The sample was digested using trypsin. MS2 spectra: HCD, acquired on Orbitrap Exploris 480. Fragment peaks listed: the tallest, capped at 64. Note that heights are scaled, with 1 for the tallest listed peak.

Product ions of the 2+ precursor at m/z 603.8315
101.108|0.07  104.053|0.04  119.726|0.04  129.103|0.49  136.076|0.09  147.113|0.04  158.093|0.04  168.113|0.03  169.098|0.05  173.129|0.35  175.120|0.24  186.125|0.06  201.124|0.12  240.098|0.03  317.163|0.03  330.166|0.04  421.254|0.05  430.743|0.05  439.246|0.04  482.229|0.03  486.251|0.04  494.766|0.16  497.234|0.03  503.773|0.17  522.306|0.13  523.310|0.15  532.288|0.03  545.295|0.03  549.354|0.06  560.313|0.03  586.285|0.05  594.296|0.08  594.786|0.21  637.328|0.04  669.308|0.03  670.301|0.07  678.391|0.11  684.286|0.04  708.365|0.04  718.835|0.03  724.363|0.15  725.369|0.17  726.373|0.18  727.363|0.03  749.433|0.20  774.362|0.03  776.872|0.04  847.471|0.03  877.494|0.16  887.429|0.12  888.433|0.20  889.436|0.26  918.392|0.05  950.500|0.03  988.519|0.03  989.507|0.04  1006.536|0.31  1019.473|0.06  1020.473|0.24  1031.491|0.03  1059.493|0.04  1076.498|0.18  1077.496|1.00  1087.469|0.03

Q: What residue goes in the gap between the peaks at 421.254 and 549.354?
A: Gap: 128.100 | Match: lysine (K) | Residue mass: 128.095

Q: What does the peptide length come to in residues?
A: Length: 10 residues.

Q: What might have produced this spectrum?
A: SIEQAEKFVR 99%

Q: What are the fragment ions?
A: {"a2": 173.129, "y8": 1006.536, "y1": 175.120, "y6": 749.433, "y8++": 503.773, "y8-H2O++": 494.766, "y7": 877.494, "b2": 201.124, "y5": 678.391, "immonium K": 101.108, "y4": 549.354, "y3": 421.254, "b3": 330.166, "y8-NH3": 989.507, "y1-NH3": 158.093, "y7++": 439.246, "y9++": 560.313, "y8-H2O": 988.519}
Probable second peptide in the scan: KGMYSDYALR/2 at m/z 602.30, with b2 186.125, b3 317.163, y4 522.306, y5 637.328, y6 724.363, y7 887.429